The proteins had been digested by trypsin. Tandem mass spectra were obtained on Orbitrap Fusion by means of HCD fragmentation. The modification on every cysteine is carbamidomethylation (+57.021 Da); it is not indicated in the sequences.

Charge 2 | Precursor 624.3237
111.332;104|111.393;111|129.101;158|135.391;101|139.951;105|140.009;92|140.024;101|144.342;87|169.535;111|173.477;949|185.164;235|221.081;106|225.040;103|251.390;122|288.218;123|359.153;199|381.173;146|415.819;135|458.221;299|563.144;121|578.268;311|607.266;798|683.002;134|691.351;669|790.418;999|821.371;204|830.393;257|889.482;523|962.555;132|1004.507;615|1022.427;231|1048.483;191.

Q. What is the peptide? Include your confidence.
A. DKDVVICVSGR (0.99)

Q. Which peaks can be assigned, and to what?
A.
y5	578.268
y6	691.351
y7	790.418
y8	889.482
y9	1004.507
b3	359.153
b4	458.221
b7	830.393

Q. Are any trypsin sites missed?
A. Yes; the enzyme missed 1, after K2.

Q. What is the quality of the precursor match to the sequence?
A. Calc. m/z 624.3243, error -0.9 ppm.

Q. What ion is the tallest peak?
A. Ion: y7. m/z: 790.418. Corresponds to the last 7 residues (VICVSGR), charge 1+.